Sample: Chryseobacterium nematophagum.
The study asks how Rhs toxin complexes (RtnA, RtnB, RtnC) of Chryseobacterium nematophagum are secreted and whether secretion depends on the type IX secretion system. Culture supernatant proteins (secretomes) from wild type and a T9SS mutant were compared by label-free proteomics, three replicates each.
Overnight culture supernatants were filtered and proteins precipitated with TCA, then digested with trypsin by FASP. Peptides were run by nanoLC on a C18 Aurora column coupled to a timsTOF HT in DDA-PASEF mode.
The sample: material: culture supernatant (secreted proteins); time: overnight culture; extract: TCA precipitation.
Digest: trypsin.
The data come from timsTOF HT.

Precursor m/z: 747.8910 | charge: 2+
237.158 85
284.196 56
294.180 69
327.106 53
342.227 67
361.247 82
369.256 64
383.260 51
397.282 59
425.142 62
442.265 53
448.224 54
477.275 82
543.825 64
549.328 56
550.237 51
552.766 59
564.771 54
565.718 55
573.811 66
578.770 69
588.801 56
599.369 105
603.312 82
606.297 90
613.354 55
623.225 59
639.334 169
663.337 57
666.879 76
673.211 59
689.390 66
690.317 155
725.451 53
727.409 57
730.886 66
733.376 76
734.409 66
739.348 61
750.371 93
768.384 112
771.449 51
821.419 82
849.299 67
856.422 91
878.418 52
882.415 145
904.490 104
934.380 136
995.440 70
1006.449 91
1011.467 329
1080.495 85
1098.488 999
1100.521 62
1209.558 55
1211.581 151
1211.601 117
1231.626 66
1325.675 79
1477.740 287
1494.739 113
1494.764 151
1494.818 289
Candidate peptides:
#1 GILISENEYDTLK (0.99)
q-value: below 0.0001
Observed mass: 1493.767 Da
Interpreted peaks:
237.158 85 ?
284.196 56 b_3
294.180 69 ?
327.106 53 ?
342.227 67 ?
361.247 82 y_3
369.256 64 ?
383.260 51 ?
397.282 59 b_4
425.142 62 ?
442.265 53 ?
448.224 54 ?
477.275 82 ?
543.825 64 ?
549.328 56 ?
550.237 51 ?
552.766 59 ?
564.771 54 ?
565.718 55 ?
573.811 66 ?
578.770 69 ?
588.801 56 ?
599.369 105 ?
603.312 82 ?
606.297 90 y_10^2
613.354 55 b_6
623.225 59 ?
639.334 169 y_5
663.337 57 ?
666.879 76 ?
673.211 59 ?
689.390 66 ?
690.317 155 ?
725.451 53 ?
727.409 57 b_7
730.886 66 ?
733.376 76 ?
734.409 66 ?
739.348 61 ?
750.371 93 y_6-H2O
768.384 112 y_6
771.449 51 ?
821.419 82 ?
849.299 67 ?
856.422 91 ?
878.418 52 ?
882.415 145 y_7
904.490 104 ?
934.380 136 ?
995.440 70 ?
1006.449 91 ?
1011.467 329 y_8
1080.495 85 y_9-H2O
1098.488 999 y_9
1100.521 62 ?
1209.558 55 ?
1211.581 151 y_10
1211.601 117 ?
1231.626 66 ?
1325.675 79 ?
1477.740 287 ?
1494.739 113 ?
1494.764 151 precursor
1494.818 289 ?